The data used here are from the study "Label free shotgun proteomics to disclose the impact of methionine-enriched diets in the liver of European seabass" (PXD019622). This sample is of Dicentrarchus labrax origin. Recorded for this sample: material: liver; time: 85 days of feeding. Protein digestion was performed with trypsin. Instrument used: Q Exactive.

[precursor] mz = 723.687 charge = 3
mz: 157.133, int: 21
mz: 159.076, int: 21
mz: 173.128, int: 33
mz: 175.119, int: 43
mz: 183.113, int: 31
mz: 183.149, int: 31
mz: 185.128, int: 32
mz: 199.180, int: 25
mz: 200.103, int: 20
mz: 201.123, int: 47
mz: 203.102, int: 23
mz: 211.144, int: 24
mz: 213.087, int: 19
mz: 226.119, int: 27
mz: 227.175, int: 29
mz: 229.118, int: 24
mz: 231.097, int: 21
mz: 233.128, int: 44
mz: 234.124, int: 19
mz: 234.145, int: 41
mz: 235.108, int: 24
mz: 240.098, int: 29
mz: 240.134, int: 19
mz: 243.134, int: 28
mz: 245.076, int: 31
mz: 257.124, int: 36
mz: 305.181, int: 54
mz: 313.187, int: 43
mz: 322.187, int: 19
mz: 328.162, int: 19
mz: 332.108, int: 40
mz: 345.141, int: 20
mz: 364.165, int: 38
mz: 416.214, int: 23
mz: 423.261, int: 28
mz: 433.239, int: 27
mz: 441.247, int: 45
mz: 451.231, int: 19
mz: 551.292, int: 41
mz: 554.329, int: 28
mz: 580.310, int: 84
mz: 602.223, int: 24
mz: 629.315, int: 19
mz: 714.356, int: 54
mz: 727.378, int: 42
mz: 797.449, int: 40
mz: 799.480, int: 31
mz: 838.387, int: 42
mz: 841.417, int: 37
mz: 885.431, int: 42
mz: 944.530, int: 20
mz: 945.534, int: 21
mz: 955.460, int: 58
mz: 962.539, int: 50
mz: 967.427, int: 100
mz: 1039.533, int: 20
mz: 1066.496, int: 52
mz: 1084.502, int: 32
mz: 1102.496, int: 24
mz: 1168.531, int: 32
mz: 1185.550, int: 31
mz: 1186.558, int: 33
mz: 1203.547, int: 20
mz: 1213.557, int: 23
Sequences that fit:
1. LAQQISDEVTENNFFQASK, 99%
Formula: C94H145N25O34
Theoretical neutral mass: 2168.0386 Da
Matched intensity: 40%
Protein: ubiquitinyl hydrolase 1 (usp9, A0A8C4EQJ1)
Fragment assignments:
| m/z | ion |
|---|---|
| 157.133 | a2 |
| 185.128 | b2 |
| 234.145 | y2 |
| 305.181 | y3 |
| 313.187 | b3 |
| 328.162 | internal AQQ |
| 332.108 | internal SDE |
| 345.141 | internal TEN |
| 416.214 | y4-17 |
| 433.239 | y4 |
| 441.247 | b4 |
| 554.329 | b5 |
| 580.310 | y5 |
| 727.378 | y6 |
| 841.417 | y7 |
| 885.431 | b8 |
| 955.460 | y8 |
| 1066.496 | y9-18 |
| 1084.502 | y9 |
| 1168.531 | y10-17 |
| 1185.550 | y10 |
| 1186.558 | y10+i |